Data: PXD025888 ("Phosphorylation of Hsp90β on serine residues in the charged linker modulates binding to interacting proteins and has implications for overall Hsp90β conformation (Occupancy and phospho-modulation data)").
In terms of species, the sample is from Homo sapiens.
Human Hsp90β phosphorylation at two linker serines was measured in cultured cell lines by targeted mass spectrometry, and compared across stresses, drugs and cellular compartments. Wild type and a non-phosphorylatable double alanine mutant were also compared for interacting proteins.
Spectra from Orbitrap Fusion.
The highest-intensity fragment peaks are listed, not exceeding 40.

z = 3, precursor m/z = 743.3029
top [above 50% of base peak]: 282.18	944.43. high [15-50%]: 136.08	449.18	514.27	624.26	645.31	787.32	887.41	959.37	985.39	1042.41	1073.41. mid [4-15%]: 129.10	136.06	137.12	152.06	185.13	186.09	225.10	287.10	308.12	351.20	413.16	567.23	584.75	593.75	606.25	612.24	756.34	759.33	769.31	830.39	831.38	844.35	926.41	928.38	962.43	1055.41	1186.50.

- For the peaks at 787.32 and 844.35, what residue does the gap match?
  The spacing of 57.03 matches glycine (G), whose residue mass is 57.02.

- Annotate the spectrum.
  944.43 (y(9)-H3PO4) | 282.18 (y(2)) | 1073.41 (b(11)) | 514.27 (y(4)-H3PO4) | 1042.41 (y(9)) | 624.26 (b(7)) | 645.31 (y(5)-H3PO4) | 887.41 (y(8)-H3PO4) | 136.08 (imm. Y) | 787.32 (b(8)) | 959.37 (b(10)) | 985.39 (y(8)) | 449.18 (y(3)) | 225.10 (b(2)) | 593.75 (b(12)++) | 351.20 (y(3)-H3PO4) | 830.39 (y(7)-H3PO4) | 612.24 (y(4)) | 185.13 (y(1)) | 413.16 (b(4)) | 567.23 (b(6)) | 1186.50 (b(12)) | 606.25 (b(7)-H2O) | 1055.41 (b(11)-H2O) | 844.35 (b(9)) | 769.31 (b(8)-H2O) | 287.10 (internal GDN) | 584.75 (b(12)-H2O++) | 831.38 (y(7)-H3PO4 isotope) | 186.09 (internal GQ) | 759.33 (a(8))

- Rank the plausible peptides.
  HSMGPGGYGDNLGGGQMYS(+79.97)PR(+10.01)
Probability correct: 0.99

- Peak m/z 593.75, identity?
  That peak, m/z 593.75, is b(12)++: the first 12 residues (HSMGPGGYGDNL), charge 2+.

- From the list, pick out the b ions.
  b2, b4, b6, b7, b8, b9, b10, b11 and b12.

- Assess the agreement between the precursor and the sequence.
  The calculated m/z is 743.3023, so the error is +0.8 ppm.

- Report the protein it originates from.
  Pre-B-cell leukemia transcription factor 2 (PBX2, P40425), residues 377 to 397.